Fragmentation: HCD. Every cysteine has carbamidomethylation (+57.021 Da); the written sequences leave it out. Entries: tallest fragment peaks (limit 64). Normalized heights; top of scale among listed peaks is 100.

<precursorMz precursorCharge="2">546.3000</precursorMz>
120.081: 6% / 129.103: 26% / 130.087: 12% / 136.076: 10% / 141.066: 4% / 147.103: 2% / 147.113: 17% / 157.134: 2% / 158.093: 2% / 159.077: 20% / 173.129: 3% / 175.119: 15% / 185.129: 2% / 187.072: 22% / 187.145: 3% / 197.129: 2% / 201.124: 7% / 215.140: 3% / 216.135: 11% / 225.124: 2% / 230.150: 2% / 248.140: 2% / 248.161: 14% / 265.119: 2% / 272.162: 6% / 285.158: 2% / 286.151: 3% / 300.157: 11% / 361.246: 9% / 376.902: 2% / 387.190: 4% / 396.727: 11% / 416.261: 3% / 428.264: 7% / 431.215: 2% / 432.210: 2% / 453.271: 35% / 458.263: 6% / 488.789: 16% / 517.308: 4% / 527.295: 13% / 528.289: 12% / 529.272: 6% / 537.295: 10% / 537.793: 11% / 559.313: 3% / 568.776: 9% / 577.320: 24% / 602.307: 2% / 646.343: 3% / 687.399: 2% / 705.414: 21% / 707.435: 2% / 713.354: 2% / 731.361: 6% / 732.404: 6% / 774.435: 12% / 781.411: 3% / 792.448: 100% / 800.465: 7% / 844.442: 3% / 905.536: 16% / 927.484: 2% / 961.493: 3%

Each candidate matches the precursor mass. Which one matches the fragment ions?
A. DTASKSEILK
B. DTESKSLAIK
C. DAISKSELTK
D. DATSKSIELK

Option C: DAISKSELTK. Matched b and y ions by option: 2 for A, 2 for B, 15 for C and 5 for D.

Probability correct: 0.90
Peak assignments: 129.103 y1-H2O, 130.087 y1-NH3, 147.113 y1, 157.134 AI-CO internal, 159.077 a2, 173.129 IS-CO internal, 185.129 AI internal, 187.072 b2, 187.145 LT-CO internal, 197.129 LT-H2O internal, 201.124 IS internal, 215.140 LT internal, 216.135 SK internal, 230.150 y2-H2O, 248.161 y2, 272.162 a3, 300.157 b3, 361.246 y3, 387.190 b4, 396.727 y7++, 431.215 SELT internal, 432.210 SKSE internal, 453.271 y8++, 458.263 KSEL internal, 488.789 y9++, 537.295 prec-H2O++, 537.793 prec-NH3++, 559.313 y5-H2O, 577.320 y5, 687.399 y6-H2O, 705.414 y6, 713.354 b7-H2O, 731.361 b7, 774.435 y7-H2O, 792.448 y7, 844.442 b8, 905.536 y8, 927.484 b9-H2O